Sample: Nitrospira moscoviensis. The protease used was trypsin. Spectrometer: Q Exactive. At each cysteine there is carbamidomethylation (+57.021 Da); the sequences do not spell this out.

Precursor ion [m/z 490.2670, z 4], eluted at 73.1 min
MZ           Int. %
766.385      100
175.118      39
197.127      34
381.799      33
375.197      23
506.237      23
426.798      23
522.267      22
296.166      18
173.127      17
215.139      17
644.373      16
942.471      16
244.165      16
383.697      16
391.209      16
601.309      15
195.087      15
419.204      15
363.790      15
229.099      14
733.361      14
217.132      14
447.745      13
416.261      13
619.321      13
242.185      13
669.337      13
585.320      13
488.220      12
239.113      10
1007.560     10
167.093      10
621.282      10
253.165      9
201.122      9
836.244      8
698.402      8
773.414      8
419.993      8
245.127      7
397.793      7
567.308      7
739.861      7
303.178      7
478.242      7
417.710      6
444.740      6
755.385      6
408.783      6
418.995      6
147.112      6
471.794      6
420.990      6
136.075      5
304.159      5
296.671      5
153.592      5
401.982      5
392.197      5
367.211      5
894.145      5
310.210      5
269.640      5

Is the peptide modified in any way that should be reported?
The answer is no.

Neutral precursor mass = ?
1957.039 Da, which is the difference m/z − 1.00728 multiplied by 4.

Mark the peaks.
175.118	y1+ +R
304.159	y2+ +E
375.197	y3+ +A
522.267	y4+ +F
669.337	y5+ +F
766.385	y6+ +P
383.697	y6++
447.745	y7++ +K
1007.560	y8+ +L
419.204	b4-H2O+
506.237	b5-H2O+
619.321	b6-H2O+
733.361	b7-H2O+
417.710	b8-H2O++
215.139	a2+
392.197	internal-PFF

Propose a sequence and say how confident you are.
ELGHSINTVLKPFFAER
Estimated confidence: secure, 99%
Likely co-fragmented peptide: IRPMSLEDLLQR, 3+, precursor 490.94. Ions: y2+ 303.178, y3+ 416.261, b5+ 585.320, y5+ 644.373, b6+ 698.402, y6+ 773.414, b8+ 942.471